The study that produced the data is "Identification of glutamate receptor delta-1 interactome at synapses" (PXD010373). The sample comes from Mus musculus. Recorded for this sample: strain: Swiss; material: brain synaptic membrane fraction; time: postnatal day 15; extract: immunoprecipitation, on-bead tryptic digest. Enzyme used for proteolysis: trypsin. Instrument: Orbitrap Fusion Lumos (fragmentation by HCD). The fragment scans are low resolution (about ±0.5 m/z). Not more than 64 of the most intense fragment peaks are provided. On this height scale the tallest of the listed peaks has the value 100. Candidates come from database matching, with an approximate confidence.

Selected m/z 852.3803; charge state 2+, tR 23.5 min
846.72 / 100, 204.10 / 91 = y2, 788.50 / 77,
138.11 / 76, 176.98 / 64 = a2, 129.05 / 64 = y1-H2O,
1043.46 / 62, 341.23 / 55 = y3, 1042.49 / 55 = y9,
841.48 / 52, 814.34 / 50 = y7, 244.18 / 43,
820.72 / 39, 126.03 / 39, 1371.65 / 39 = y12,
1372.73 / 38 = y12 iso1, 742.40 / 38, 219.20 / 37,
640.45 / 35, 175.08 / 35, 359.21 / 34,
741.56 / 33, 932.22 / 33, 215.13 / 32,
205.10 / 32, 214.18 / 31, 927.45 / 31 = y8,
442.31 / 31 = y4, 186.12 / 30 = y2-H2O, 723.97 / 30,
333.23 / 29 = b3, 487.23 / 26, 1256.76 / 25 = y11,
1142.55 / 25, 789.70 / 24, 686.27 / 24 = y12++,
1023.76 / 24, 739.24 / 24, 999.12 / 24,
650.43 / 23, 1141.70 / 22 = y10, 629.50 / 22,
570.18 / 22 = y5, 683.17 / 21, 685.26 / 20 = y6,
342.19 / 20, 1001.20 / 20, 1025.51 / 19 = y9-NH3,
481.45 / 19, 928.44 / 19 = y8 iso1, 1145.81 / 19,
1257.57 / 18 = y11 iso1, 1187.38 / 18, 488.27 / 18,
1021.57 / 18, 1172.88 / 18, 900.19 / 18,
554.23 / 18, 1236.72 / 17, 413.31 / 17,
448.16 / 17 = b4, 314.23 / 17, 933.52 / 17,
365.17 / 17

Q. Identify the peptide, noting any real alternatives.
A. GFQDDVDIEDQTHGK
Certainty: high, 99%

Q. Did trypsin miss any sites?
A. No, none.